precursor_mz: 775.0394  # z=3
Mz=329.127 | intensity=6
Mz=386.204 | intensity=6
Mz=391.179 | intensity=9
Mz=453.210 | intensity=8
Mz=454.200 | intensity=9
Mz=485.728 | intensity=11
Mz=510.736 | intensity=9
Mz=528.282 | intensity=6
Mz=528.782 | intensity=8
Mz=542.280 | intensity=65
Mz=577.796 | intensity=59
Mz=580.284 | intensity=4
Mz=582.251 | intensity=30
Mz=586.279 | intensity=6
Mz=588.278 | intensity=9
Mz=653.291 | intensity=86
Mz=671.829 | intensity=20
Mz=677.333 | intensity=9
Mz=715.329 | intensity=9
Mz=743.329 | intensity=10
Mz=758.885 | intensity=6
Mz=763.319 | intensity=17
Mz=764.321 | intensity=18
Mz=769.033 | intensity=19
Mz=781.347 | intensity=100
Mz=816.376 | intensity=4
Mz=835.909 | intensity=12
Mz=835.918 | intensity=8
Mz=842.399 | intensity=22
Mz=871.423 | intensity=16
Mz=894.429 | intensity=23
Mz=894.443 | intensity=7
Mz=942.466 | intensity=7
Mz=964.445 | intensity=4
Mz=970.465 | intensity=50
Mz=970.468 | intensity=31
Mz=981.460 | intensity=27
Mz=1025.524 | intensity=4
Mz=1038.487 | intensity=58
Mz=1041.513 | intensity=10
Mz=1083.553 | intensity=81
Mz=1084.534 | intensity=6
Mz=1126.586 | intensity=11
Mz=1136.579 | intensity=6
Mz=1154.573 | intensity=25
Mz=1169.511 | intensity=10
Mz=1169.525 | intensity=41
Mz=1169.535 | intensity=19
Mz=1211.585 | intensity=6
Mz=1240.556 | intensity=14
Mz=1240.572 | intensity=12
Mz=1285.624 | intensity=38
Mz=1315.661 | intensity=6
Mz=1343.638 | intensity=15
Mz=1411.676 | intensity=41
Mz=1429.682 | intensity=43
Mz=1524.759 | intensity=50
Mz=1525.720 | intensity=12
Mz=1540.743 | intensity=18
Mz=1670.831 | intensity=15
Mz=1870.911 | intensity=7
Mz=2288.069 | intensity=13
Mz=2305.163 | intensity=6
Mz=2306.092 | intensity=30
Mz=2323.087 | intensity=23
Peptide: AELEHYVQIAMGSIQAEYDR
Estimated confidence: 99%
Close rivals: none in contention
Monoisotopic mass: 2322.0950 Da; Error: +0.6 ppm; Matched intensity: 78%; Cleavages seen: 13 of 19; Neutral mass: 2322.096 Da; Order not fixed by the main ion series: A1-H5, Y18-R20
Assigned peaks: y3 453.210, y4 582.251, y5 653.291, y6 781.347, y6^2 391.179, y7 894.429, y8 981.460, y9 1038.487, y10 1169.525, y11 1240.556, y12^2 677.333, b5 580.284, b6 743.329, b7 842.399, b8 970.465, b8^2 485.728, b9 1083.553, b9^2 542.280, b10 1154.573, b10^2 577.796, b11 1285.624, b12^2 671.829, b13 1429.682, b13^2 715.329, b15 1670.831, b15^2 835.918, b16^2 871.423, b17 1870.911, y6-NH3 764.321, y8-NH3 964.445, y9-H2O^2 510.736, b10-H2O 1136.579, b13-H2O 1411.676, b14-H2O 1524.759, b14-NH3 1525.720, a8 942.466, a10 1126.586, parent-H2O^3 769.033, int GSIQ 386.204

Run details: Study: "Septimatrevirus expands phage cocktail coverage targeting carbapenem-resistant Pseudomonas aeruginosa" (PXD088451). Digestion protease: trypsin. Run on timsTOF HT.